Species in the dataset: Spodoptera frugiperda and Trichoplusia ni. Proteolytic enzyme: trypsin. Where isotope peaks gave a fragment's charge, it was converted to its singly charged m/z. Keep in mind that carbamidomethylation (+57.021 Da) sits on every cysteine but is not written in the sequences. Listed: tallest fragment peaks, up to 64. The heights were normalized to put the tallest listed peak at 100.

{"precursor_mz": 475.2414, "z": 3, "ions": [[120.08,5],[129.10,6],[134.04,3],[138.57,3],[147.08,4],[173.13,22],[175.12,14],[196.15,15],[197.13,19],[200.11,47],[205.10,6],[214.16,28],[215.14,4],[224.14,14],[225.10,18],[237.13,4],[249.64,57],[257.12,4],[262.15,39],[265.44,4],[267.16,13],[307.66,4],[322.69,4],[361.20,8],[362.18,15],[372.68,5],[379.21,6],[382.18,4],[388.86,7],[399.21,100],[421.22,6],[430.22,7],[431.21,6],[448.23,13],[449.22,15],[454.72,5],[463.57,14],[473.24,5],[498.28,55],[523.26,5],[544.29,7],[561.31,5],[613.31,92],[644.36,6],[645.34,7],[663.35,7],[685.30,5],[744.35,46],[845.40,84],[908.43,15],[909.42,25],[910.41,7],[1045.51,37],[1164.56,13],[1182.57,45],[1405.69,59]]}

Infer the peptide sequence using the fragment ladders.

The neutral mass of the precursor (m/z 475.2414, 3+) is 1422.702 Da.

We read the y series from the C-terminus, starting from water plus a proton (19.018):
y1 175.12: +156.10 = R
y2 262.15: +87.03 = S
y3 399.21: +137.06 = H
y4 498.28: +99.07 = V
y5 613.31: +115.03 = D
y6 744.35: +131.04 = M
y7 845.40: +101.05 = T
y9 1045.51: +200.11 = maybe L/I + S, or T + V; order not shown
y10 1182.57: +137.06 = H
Difference between MH+ and the last y ion: 241.14 = maybe L/I + Q; order not shown

Together the steps give [241.14 Da]H[200.11 Da]TMDVHSR, with each open stretch written as its mass.

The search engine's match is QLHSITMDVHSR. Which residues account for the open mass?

241.14 = QL (calculated 241.143)
200.11 = SI (calculated 200.116)
Its calculated mass is 1422.704 Da, and the precursor gives 1422.702.

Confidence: 0.99
Explained peaks: 399.21 = y3, 613.31 = y5, 845.40 = y7, 249.64 = y4++, 498.28 = y4, 200.11 = y3++, 744.35 = y6, 1182.57 = y10, 262.15 = y2, 1045.51 = y9, 214.16 = a2, 909.42 = b8-NH3, 197.13 = internal-IT-H2O, 225.10 = internal-HS, 449.22 = b4-NH3, 362.18 = b3-NH3, 908.43 = b8-H2O, 224.14 = b2-H2O, 175.12 = y1, 1164.56 = y10-H2O, 448.23 = b4-H2O, 361.20 = b3-H2O, 663.35 = b6-NH3, 379.21 = b3, 454.72 = b8-H2O++, 523.26 = y9++, 372.68 = y6++, 561.31 = b5-H2O, 382.18 = y3-NH3, 215.14 = internal-IT, 237.13 = internal-VH